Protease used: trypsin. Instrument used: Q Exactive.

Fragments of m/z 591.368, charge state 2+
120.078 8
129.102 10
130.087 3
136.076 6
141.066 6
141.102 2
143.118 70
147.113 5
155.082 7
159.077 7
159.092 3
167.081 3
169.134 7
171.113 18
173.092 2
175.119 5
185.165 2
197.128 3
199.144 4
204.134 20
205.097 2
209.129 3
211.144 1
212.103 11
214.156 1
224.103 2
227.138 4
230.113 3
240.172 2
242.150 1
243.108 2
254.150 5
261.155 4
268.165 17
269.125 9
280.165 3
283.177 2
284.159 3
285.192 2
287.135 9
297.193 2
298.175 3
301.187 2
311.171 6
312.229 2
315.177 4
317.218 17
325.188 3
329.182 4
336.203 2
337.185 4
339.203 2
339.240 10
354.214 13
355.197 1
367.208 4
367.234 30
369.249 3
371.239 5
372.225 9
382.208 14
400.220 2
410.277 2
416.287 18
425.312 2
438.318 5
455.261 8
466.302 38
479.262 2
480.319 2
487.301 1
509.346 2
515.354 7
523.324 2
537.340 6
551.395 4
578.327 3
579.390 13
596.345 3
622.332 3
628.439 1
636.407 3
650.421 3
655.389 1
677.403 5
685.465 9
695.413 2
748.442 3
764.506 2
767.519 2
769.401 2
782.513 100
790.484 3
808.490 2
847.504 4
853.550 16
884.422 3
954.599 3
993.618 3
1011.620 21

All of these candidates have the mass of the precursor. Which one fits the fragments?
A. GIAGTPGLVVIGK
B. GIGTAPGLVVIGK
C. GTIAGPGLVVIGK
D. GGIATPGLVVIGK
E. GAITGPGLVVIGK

B

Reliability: very high
Peaks accounted for: [(147.11, "y1+ +K"), (204.13, "y2+ +G"), (317.22, "y3+ +I"), (416.29, "y4+ +V"), (515.35, "y5+ +V"), (628.44, "y6+ +L"), (685.47, "y7+ +G"), (782.51, "y8+ +P"), (853.55, "y9+ +A"), (954.60, "y10+ +T"), (1011.62, "y11+ +G"), (171.11, "b2+ +GI"), (329.18, "b4+ +GT"), (400.22, "b5+ +A"), (129.10, "y1-H2O+"), (130.09, "y1-NH3+"), (993.62, "y11-H2O+"), (311.17, "b4-H2O+"), (382.21, "b5-H2O+"), (479.26, "b6-H2O+"), (748.44, "b9-H2O+"), (847.50, "b10-H2O+"), (143.12, "a2+"), (301.19, "a4+"), (372.23, "a5+"), (141.07, "GT-H2O internal"), (155.08, "PG internal"), (159.08, "GT internal"), (173.09, "TA internal"), (199.14, "VV internal"), (212.10, "GTA-H2O internal"), (230.11, "GTA internal"), (268.17, "PGL internal"), (312.23, "LVV internal"), (339.20, "APGL internal"), (367.23, "PGLV internal"), (369.25, "GLVV internal"), (425.31, "LVVI internal"), (466.30, "PGLVV internal"), (579.39, "PGLVVI internal")]